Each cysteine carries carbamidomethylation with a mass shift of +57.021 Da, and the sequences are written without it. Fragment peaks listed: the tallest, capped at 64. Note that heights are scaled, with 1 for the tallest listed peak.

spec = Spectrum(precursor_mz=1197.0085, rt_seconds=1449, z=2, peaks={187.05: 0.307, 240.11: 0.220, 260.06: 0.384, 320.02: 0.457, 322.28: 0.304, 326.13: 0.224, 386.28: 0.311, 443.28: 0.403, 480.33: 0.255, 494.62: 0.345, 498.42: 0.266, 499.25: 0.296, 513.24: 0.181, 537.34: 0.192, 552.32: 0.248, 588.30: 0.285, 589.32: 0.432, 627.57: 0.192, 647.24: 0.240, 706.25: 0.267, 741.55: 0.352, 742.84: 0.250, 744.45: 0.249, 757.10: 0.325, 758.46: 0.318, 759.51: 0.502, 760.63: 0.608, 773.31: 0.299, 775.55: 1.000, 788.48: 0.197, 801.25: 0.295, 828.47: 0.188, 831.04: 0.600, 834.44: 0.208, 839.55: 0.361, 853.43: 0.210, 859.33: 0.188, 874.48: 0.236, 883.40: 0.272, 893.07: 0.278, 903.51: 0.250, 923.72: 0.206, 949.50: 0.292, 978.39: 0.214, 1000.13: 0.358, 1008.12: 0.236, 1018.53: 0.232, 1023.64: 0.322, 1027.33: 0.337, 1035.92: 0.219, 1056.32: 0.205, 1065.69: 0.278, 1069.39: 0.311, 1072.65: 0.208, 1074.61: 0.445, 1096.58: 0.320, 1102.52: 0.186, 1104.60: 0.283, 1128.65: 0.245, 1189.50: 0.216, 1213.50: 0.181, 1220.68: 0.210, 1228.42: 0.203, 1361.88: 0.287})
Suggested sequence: QMQQMAEGQEGEGQQEGQSQGK, 60%; alternatively other, 40%
Neutral mass: 2392.002 Da
Identified fragments:
b2 260.06
b4-NH3 499.25
y11++ 588.30
b5 647.24

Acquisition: Taxonomy: Methylorubrum extorquens PA1. Sample conditions: strain: PA1; material: bacterial cells. Protein cleavage by trypsin. The fragmentation method was HCD, and the measurements were made on Orbitrap Fusion. Expect fragment mass errors of up to 0.5 m/z.